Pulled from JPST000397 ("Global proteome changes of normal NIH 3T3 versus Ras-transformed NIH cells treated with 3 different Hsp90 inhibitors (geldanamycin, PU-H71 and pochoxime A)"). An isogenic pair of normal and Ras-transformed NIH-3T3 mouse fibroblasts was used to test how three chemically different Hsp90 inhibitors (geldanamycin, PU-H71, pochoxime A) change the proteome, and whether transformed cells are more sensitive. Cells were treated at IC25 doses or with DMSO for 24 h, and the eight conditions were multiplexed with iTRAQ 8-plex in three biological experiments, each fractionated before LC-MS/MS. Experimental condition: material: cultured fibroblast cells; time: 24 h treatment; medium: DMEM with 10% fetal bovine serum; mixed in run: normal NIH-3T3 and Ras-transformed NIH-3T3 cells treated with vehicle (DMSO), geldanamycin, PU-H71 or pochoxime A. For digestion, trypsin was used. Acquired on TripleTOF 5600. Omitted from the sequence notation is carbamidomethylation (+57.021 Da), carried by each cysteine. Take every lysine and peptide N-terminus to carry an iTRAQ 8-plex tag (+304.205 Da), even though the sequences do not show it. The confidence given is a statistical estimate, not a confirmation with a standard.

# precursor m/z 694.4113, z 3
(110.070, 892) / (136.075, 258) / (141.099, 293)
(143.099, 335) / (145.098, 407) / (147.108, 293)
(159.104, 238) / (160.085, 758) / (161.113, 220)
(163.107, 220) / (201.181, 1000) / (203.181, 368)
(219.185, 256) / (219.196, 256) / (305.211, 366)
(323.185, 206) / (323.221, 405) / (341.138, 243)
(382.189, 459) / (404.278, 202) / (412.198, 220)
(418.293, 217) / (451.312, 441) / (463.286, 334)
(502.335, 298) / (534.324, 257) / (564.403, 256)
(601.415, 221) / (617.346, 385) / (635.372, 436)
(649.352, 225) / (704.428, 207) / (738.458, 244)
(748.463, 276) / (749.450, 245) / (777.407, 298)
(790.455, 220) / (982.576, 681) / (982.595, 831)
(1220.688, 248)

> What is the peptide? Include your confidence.
SAATLITHPFHVITLR - near certain, 99%

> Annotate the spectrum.
110.070 (imm(H)) | 382.189 (HPF internal) | 463.286 (b2+) | 502.335 (y4+) | 534.324 (b3+) | 601.415 (y5+) | 617.346 (b4-H2O+) | 635.372 (b4+) | 738.458 (y6+) | 748.463 (b5+) | 790.455 (b12++) | 982.576 (y8+) | 1220.688 (y10+)

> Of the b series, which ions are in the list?
b2, b3, b4, b5 and b12.

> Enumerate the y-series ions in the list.
y4, y5, y6, y8 and y10.

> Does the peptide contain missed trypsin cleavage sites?
No, none.